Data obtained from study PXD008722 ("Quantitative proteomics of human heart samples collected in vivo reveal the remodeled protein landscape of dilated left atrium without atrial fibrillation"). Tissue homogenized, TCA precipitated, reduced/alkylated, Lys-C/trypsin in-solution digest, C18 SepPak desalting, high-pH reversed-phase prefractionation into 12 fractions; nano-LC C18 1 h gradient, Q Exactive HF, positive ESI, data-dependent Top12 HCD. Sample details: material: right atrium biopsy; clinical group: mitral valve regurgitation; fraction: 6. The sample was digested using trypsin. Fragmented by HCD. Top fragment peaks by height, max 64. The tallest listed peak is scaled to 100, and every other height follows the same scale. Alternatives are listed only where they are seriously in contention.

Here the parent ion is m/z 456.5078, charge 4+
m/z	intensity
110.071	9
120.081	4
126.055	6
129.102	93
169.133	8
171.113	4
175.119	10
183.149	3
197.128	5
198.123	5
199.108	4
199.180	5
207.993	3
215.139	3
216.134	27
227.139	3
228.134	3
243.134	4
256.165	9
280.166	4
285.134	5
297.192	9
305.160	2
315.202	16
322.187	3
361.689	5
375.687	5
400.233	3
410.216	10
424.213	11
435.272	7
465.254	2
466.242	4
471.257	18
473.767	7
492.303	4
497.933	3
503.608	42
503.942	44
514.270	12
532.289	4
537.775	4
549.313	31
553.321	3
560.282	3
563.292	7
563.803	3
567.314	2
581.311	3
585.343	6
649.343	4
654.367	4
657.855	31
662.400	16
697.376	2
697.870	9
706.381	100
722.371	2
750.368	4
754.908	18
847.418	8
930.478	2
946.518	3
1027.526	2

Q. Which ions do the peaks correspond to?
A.
y1+ +R 175.12
y2+ +F 322.19
y3+ +L 435.27
y4+ +N 549.31
y5+ +I 662.40
y6++ +H 400.23
y7+ +F 946.52
y7++ 473.77
y10++ +PRD 657.86
y11++ +P 706.38
y11+++ 471.26
y12++ +P 754.91
y12+++ 503.61
b2+ +SK 216.13
b3+ +V 315.20
b10++ 581.31
y2-NH3+ 305.16
y4-NH3+ 532.29
y7-NH3++ 465.25
y10-NH3++ 649.34
y11-H2O++ 697.38
y11-NH3++ 697.87
b2-H2O+ 198.12
b2-NH3+ 199.11
b3-H2O+ 297.19
internal VP-CO 169.13
internal VP 197.13
internal IN 228.13
internal FH 285.13
internal PPRD 466.24
internal PPPRD 563.29
internal PPRDFH 750.37
Imm-H 110.07
Imm-F 120.08
y12+++ isotope 503.94

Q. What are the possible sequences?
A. SKVPPPRDFHINLFR
Confidence in the match: confident, 99%

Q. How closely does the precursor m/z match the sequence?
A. The m/z should be 456.5073 in theory, so the error is +1.0 ppm.